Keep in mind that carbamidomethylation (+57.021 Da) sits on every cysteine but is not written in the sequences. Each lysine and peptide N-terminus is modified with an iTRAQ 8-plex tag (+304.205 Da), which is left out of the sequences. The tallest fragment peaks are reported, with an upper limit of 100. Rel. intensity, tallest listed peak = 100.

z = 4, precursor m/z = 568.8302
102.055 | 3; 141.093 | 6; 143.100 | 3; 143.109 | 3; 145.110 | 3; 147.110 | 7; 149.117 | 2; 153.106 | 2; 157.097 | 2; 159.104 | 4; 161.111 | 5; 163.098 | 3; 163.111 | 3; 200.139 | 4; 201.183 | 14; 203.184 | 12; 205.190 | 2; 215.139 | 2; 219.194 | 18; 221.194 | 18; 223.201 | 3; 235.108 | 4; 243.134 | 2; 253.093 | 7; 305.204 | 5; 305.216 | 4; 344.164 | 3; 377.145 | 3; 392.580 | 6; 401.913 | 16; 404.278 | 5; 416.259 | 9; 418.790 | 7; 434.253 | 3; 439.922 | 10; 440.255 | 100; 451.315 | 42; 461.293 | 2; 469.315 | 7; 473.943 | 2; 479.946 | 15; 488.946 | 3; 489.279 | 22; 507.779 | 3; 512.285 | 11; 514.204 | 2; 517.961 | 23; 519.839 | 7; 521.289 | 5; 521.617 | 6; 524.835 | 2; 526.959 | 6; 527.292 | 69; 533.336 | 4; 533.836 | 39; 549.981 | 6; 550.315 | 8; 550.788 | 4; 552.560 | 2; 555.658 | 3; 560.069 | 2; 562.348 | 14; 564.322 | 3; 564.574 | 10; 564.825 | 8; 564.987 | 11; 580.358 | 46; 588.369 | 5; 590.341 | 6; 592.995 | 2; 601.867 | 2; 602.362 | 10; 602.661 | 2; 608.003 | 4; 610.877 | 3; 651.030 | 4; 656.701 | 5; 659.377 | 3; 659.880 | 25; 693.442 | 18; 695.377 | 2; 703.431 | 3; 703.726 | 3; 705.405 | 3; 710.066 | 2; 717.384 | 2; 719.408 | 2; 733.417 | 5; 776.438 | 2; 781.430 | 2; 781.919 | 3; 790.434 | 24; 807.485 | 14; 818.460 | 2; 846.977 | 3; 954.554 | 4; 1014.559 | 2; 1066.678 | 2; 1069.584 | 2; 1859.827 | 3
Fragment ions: 451.315 = y1, 580.358 = y2, 693.442 = y3, 807.485 = y4, 954.554 = y5, 1069.584 = y6, 404.278 = b1, 418.790 = b2++, 469.315 = b3++, 1066.678 = b4, 533.836 = b4++, 602.362 = b5++, 401.913 = b5+++, 659.880 = b6++, 440.255 = b6+++, 733.417 = b7++, 489.279 = b7+++, 790.434 = b8++, 527.292 = b8+++, 846.977 = b9++, 564.987 = b9+++, 608.003 = b10+++, 562.348 = y2-H2O, 524.835 = b4-H2O++, 781.430 = b8-H2O++, 781.919 = b8-NH3++, 564.322 = precursor-H2O++++, 564.574 = precursor-NH3++++, 215.139 = internal LE-CO, 243.134 = internal LE, 253.093 = internal HD, 377.145 = internal DFN, 514.204 = internal HDFN, 102.055 = imm E, 305.216 = whole tag, 564.825 = precursor-NH3++++ isotope
Best match: VKTEHDFNLEK, 99%
Mods: only the fixed ones
Molecular formula: C81[13C]21H166N25[15N]3O29
Error: -3.3 ppm
Explained intensity: 63%
Backbone bonds with an ion: 10 of 10
Order not fixed by the main ion series: none

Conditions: Sample from Phaeodactylum tricornutum. Sample details: material: cells; fraction: fraction 3. Note that the instrument was LTQ Orbitrap Velos.